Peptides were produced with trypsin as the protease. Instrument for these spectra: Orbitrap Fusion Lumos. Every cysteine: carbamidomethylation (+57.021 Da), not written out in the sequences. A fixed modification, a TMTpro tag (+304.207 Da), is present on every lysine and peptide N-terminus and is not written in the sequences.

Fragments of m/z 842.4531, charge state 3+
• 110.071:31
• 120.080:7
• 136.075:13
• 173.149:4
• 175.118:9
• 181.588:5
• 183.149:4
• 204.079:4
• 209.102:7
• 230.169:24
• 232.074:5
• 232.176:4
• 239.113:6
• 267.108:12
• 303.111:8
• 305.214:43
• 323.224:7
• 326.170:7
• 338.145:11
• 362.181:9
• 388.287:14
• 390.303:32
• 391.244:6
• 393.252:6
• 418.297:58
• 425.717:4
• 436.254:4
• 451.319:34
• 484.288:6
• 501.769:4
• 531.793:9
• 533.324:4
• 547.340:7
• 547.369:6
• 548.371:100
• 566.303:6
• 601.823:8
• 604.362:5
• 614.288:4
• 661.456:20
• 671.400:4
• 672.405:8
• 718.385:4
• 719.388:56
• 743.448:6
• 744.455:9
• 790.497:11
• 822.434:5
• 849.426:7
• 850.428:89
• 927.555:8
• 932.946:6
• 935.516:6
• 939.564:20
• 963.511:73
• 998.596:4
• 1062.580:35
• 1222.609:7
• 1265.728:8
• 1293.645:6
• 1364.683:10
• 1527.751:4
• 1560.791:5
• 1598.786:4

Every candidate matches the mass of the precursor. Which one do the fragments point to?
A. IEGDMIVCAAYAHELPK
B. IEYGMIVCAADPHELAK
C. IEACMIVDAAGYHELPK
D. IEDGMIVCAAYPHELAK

A = IEGDMIVCAAYAHELPK. Matched b and y ions per candidate: 19 for A, 5 for B, 9 for C and 12 for D.

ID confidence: confident, 99%
Annotated peaks: 110.071 [immonium H] | 136.075 [immonium Y] | 204.079 [internal CA-CO] | 209.102 [internal AH] | 232.074 [internal CA] | 239.113 [internal HE-CO] | 267.108 [internal HE] | 303.111 [internal CAA] | 305.214 [intact tag] | 338.145 [internal AHE] | 390.303 [a1] | 418.297 [b1] | 451.319 [y1] | 547.340 [b2] | 548.371 [y2] | 604.362 [b3] | 661.456 [y3] | 719.388 [b4] | 790.497 [y4] | 822.434 [a5] | 850.428 [b5] | 927.555 [y5] | 932.946 [b14++] | 935.516 [a6] | 963.511 [b6] | 998.596 [y6] | 1062.580 [b7] | 1222.609 [b8] | 1293.645 [b9] | 1364.683 [b10] | 1527.751 [b11] | 1598.786 [b12]